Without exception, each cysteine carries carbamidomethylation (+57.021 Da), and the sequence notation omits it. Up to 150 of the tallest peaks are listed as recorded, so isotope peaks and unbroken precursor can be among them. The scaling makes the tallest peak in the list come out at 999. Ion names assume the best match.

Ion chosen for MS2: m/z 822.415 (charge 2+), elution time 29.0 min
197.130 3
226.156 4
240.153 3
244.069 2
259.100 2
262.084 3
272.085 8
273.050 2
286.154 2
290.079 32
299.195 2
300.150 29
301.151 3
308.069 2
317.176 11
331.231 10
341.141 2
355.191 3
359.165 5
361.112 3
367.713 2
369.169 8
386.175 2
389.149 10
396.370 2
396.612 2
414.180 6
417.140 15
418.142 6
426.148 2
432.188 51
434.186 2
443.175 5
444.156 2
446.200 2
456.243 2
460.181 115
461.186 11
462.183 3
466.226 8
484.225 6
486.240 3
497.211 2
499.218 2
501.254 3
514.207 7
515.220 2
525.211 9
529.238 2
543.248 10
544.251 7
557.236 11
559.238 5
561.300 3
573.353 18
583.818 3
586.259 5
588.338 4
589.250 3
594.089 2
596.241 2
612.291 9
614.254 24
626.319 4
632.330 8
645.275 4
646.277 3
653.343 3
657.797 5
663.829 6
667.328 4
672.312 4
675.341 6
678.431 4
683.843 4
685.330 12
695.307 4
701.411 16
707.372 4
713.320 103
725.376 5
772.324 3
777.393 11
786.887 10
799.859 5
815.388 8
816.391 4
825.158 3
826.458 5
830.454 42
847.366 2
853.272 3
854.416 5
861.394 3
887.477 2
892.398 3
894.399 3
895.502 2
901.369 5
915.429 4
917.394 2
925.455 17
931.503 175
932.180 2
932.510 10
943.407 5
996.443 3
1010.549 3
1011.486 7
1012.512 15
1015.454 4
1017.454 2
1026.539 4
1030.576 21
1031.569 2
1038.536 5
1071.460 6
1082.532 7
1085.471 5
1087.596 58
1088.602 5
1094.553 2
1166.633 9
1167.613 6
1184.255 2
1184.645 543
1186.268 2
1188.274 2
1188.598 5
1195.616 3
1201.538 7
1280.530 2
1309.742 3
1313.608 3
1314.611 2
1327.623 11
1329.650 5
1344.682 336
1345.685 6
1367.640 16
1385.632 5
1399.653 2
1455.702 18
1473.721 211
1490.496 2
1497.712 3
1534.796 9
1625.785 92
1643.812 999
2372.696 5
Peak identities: 331.231: y3; 573.353: y5; 701.411: y6; 830.454: y7; 931.503: y8; 1030.576: y9; 1087.596: y10; 1184.645: y11; 1344.682: y12; 1473.721: y13; 786.887: y14^2; 300.150: b3; 460.181: b4; 557.236: b5; 614.254: b6; 713.320: b7; 943.407: b9; 1071.460: b10; 1313.608: b12; 1497.712: b14; 1166.633: y11-H2O; 1167.613: y11-NH3; 583.818: y11-H2O^2; 1327.623: y12-NH3; 663.829: y12-H2O^2; 1455.702: y13-H2O; 596.241: b6-H2O; 695.307: b7-H2O; 432.188: a4; 529.238: a5; 586.259: a6; 685.330: a7; 1643.812: precursor; 262.084: EC-CO internal; 290.079: EC internal; 414.180: CPGV internal; 612.291: PGVTEQ internal; 301.151: b3 isotope; 461.186: b4 isotope; 932.510: y8 isotope; 1088.602: y10 isotope; 1314.611: b12 isotope; 1345.685: y12 isotope
Interpretation: AVECPGVTEQLEALK (very strong)
Mods: only the fixed ones; Molecular formula: C70H118N18O25S; Share of listed intensity explained: 84%; Bond coverage: 12 of 14; Protein match: Uncharacterized protein (PDIGIT_LOCUS5630, A0A9W4UBG9); Position in protein: 96-110; Organism: Periconia digitata

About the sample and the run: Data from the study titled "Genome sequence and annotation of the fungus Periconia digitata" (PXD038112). Derived from Periconia digitata. Sample conditions: strain: Y3 (CNCM I-4278); material: mycelium. enzyme=trypsin. Spectra were acquired on timsTOF Pro.